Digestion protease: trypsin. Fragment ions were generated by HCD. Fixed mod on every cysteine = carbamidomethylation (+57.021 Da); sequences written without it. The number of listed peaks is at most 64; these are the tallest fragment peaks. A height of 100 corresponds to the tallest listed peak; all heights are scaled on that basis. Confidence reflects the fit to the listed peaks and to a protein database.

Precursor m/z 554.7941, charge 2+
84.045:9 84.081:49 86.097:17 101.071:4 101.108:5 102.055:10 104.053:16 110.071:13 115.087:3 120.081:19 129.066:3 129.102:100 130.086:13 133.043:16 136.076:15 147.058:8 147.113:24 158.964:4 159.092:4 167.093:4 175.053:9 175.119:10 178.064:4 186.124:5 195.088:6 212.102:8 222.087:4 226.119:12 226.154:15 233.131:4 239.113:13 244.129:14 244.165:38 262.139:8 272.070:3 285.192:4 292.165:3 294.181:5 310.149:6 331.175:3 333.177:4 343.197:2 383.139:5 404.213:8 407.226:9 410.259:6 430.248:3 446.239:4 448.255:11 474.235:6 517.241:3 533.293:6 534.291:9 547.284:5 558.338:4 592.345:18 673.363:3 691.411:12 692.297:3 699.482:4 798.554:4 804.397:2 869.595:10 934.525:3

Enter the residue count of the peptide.
9 residues.

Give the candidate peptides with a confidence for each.
(carb)-MDKVGKYPK
Match confidence: 99%

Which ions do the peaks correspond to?
84.081 imm K-NH3, 101.108 imm K, 104.053 imm M, 129.102 y1-H2O, 130.086 y1-NH3, 136.076 imm Y, 147.058 a1, 147.113 y1, 175.053 b1, 226.154 y2-H2O, 244.165 y2, 272.070 b2-H2O, 285.192 int. KVG, 343.197 int. DKV, 407.226 y3, 410.259 y7++, 446.239 int. GKYP, 448.255 int. VGKY, 517.241 b4, 592.345 y5, 691.411 y6, 934.525 y8

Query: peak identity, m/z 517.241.
The m/z 517.241 peak is b4, meaning the first 4 residues (MDKV), charge 1+.

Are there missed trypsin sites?
It contains 2, located after K3 and K6.

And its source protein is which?
Complement C3 (C3, P01024), residues 680 to 688.

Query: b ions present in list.
b1 and b4.